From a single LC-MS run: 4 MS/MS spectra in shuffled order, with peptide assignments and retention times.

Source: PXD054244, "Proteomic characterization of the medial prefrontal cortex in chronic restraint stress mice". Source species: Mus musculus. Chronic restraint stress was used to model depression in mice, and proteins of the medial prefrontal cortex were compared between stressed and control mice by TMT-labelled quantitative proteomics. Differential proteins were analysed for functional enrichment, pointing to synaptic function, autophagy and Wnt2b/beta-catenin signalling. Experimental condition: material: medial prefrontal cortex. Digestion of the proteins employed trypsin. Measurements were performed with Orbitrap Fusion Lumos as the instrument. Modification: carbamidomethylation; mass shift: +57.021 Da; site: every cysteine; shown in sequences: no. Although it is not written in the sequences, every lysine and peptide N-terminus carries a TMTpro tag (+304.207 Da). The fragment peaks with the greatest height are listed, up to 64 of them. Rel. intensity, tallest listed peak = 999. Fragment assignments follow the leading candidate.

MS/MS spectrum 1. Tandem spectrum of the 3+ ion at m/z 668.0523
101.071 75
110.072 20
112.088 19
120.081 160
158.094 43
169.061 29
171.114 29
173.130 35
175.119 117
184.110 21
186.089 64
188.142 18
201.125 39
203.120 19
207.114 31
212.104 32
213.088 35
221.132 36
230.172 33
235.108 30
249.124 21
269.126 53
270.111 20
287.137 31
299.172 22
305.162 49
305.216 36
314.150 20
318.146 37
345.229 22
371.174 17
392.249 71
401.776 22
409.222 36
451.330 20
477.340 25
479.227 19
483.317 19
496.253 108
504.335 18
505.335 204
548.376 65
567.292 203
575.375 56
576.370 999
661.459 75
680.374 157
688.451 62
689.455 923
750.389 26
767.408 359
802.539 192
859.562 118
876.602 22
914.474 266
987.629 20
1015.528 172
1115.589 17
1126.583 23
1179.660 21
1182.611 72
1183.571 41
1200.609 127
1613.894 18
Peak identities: 576.370 is b3, 689.455 is b4, 767.408 is y7, 914.474 is y8, 505.335 is b2, 567.292 is y5, 802.539 is b5, 1015.528 is y9, 120.081 is imm F, 680.374 is y6, 1200.609 is y11, 859.562 is b6, 175.119 is y1, 496.253 is y4, 661.459 is a4, 101.071 is imm Q, 392.249 is b1, 548.376 is a3, 186.089 is internal GQ, 269.126 is internal GQT-H2O, 305.162 is y2-NH3, 158.094 is y1-NH3, 1183.571 is y11-NH3, 201.125 is internal SL, 409.222 is y3, 305.216 is whole tag, 221.132 is internal TF-CO, 173.130 is internal SL-CO, 207.114 is internal FS-CO, 287.137 is internal GQT, 235.108 is internal FS, 171.114 is internal LG, 750.389 is y7-NH3, 477.340 is a2, 299.172 is internal LGQ, 249.124 is internal TF, 987.629 is b7, 112.088 is imm R-NH3, 479.227 is y4-NH3
Possible peptides:
- SLALLGQTFSLASSFR (prob. 99%)
RT: 59.1 min

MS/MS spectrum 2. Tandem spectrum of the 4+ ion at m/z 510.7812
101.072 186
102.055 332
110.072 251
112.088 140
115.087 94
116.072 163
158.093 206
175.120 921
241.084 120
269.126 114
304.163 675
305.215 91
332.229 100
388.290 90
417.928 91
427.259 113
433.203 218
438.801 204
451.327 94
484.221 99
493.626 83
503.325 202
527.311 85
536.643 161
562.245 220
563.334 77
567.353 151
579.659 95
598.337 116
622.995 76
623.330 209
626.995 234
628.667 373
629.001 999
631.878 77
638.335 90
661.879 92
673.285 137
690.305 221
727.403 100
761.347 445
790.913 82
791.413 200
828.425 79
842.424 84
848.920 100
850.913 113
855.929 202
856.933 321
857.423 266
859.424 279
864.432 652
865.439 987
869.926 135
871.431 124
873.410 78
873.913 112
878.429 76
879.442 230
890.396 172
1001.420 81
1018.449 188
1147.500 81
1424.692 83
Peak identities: 175.120 is y1, 304.163 is y2, 761.347 is y6, 102.055 is imm E, 690.305 is y5, 562.245 is y4, 433.203 is y3, 158.093 is y1-NH3, 438.801 is b2-NH3^2, 503.325 is b3-NH3^2, 1018.449 is y8, 101.072 is imm Q, 890.396 is y7, 536.643 is b8^3, 567.353 is b4-NH3^2, 112.088 is imm R-NH3, 673.285 is y5-NH3, 427.259 is b5^3, 579.659 is b9^3, 305.215 is whole tag, 493.626 is b7^3, 1147.500 is y9, 1001.420 is y8-NH3, 631.878 is b5-NH3^2
Possible peptides:
- RKEQEAQEEER (prob. 99%)
RT: 18.6 min

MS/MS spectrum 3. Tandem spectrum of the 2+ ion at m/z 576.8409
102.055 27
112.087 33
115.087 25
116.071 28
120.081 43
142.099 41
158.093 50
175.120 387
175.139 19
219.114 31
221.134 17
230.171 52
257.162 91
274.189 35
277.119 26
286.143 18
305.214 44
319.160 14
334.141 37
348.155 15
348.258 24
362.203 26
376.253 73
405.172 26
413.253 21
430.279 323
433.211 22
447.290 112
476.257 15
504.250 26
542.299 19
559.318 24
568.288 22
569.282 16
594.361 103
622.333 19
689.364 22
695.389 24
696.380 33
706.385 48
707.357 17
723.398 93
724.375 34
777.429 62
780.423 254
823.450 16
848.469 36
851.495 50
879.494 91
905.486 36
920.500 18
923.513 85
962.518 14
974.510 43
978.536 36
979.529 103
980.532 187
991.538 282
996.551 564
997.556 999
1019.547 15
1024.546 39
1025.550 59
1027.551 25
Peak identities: 175.120 is y1, 430.279 is y4, 780.423 is b5, 447.290 is b2, 594.361 is b3, 723.398 is b4, 257.162 is y2-NH3, 879.494 is b6, 376.253 is b1, 777.429 is y7, 851.495 is a6, 158.093 is y1-NH3, 706.385 is y6, 305.214 is whole tag, 120.081 is imm F, 334.141 is internal FEG, 274.189 is y2, 112.087 is imm R-NH3, 102.055 is imm E, 348.258 is a1, 559.318 is y5, 433.211 is internal FEGV, 689.364 is y6-NH3, 413.253 is y4-NH3, 542.299 is y5-NH3, 286.143 is internal EGV, 348.155 is internal AFE
Possible peptides:
- AAFEGVVR (prob. 99%)
RT: 33.1 min

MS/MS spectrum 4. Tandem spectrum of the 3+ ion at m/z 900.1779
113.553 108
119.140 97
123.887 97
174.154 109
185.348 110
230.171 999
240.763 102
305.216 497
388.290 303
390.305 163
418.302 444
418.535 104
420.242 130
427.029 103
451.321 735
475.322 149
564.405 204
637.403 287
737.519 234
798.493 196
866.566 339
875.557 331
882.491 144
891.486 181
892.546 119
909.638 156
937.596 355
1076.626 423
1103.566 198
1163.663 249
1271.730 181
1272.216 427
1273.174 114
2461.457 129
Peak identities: 451.321 is y1, 305.216 is whole tag, 418.302 is b1, 1076.626 is y7, 1163.663 is y8, 564.405 is y2, 1103.566 is b10, 798.493 is y9^2, 891.486 is b8, 390.305 is a1, 475.322 is b2, 892.546 is y5
Possible peptides:
- LGTGGGGSPDKSPSAQELK (prob. 99%)
RT: 30.0 min